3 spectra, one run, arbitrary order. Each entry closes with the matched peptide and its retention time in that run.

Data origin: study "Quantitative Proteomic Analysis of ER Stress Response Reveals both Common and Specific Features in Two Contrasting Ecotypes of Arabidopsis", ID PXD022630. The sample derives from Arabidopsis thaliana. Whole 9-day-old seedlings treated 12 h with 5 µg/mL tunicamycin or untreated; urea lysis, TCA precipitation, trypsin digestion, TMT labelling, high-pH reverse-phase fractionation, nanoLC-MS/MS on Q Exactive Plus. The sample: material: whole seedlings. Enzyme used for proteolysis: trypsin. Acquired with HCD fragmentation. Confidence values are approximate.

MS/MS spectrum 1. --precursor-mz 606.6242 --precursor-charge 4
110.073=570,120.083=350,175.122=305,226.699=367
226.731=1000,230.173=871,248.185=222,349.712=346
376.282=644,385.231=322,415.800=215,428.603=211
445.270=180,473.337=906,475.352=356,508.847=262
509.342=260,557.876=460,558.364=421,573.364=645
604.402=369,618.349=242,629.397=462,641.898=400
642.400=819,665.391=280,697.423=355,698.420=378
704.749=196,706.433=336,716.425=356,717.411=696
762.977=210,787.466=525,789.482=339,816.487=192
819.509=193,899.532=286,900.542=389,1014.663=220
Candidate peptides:
1. (+229.16)-SAGIASALIQHEWK(+229.16)PK(+229.16) (prob. 99%)
Annotation: imm(H) = 110.073, whole tag = 230.173, y1 = 376.282, y3++ = 415.800, b3 = 445.270, y2 = 473.337, y4++ = 508.847, y4++ isotope = 509.342, b4 = 558.364, y5++ = 573.364, b5 = 629.397, y6++ = 641.898, y7-NH3++ = 697.423, b6-H2O = 698.420, b6 = 716.425, b7 = 787.466, b8 = 900.542
RT (min): 29.8

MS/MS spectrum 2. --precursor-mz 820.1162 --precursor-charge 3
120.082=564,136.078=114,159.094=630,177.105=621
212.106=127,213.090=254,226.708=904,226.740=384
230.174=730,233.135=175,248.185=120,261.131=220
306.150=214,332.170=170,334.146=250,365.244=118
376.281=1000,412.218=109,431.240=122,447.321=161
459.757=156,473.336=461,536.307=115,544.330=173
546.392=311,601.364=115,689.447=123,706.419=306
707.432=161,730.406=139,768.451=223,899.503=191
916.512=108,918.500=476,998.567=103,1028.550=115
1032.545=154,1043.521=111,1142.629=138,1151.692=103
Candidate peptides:
1. M(+15.99)LAVLEQNILWVNPDC(+57.02)GLK(+229.16) (prob. 99%)
Annotation: imm(W) = 159.094, whole tag = 230.174, a2 = 233.135, b2 = 261.131, b3 = 332.170, y1 = 376.281, b4 = 431.240, y6++ = 459.757, b5 = 544.330, y3 = 546.392, y4 = 706.419, y4 isotope = 707.432, y6 = 918.500, b9 = 1028.550, y7 = 1032.545
RT (min): 46.0

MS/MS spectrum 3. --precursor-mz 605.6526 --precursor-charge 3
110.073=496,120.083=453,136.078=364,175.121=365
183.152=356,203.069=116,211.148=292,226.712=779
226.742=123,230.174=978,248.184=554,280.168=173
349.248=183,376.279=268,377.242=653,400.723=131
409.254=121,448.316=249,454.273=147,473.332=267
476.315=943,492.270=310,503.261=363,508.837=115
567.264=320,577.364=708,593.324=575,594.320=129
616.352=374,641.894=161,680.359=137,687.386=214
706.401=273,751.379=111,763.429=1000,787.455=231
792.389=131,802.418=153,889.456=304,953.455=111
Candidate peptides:
1. (+229.16)-FN(+0.98)TIGVSDAISM(+15.99)GTR (prob. 99%)
Annotation: imm(F) = 120.083, y1 = 175.121, whole tag = 230.174, a1 = 349.248, b1 = 377.242, b2 = 492.270, y5-CH4SO = 503.261, y5 = 567.264, b3 = 593.324, b3 isotope = 594.320, y6-CH4SO = 616.352, y6 = 680.359, y7-CH4SO = 687.386, b4 = 706.401, y7 = 751.379, b5 = 763.429, y8-CH4SO = 802.418, y9-CH4SO = 889.456, y9 = 953.455
RT (min): 29.8